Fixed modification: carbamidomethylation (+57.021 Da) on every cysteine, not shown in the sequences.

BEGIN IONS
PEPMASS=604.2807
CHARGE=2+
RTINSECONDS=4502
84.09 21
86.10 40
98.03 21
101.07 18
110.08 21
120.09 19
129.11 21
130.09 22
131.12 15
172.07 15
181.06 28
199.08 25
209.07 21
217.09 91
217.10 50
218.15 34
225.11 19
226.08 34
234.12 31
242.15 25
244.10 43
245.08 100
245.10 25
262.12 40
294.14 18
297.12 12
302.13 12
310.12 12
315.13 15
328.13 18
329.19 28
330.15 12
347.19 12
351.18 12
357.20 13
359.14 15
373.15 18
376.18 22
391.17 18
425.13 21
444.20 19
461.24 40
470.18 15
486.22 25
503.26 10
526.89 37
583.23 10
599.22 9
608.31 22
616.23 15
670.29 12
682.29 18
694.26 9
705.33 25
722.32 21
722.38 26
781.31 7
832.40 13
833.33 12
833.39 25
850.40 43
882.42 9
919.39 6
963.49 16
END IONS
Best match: DELQNFNEAK
Confidence: 99%
Close rivals: none in contention
Elemental formula: C51H78N14O20; Calculated monoisotopic mass: 1206.5517 Da; Intensity explained: 27%; Bonds covered: 6 of 9; Stretches of unproven order: D1-E2, E8-K10
Marked peaks: 130.09 [y1-NH3] | 245.08 [b2] | 315.13 [internal NEA] | 329.19 [y3-H2O] | 347.19 [y3] | 461.24 [y4] | 486.22 [b4] | 503.26 [internal LQNF] | 608.31 [y5] | 705.33 [y6-NH3] | 832.40 [y7-H2O] | 833.39 [y7-NH3] | 850.40 [y7] | 963.49 [y8]

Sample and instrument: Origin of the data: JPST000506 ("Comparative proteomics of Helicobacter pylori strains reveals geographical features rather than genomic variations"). Experimental condition: organism: Helicobacter pylori. The protein sample was treated with trypsin for digestion.